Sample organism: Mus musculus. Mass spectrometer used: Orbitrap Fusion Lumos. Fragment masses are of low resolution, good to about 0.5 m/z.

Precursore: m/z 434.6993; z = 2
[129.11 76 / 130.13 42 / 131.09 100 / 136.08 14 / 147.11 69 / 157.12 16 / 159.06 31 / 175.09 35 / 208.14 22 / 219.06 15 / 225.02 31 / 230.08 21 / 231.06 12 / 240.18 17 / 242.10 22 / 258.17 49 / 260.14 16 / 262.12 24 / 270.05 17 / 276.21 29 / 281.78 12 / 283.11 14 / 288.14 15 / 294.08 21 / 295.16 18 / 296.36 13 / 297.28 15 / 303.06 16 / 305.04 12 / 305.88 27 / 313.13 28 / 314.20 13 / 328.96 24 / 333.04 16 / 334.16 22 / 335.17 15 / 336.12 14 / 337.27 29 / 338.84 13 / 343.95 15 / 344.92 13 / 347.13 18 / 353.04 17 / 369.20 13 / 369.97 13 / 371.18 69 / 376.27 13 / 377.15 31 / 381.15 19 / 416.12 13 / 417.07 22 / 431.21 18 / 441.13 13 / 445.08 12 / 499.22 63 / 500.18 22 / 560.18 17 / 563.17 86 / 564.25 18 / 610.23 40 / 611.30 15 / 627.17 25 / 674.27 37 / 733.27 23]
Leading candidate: not identified
Measured neutral mass: 867.384 Da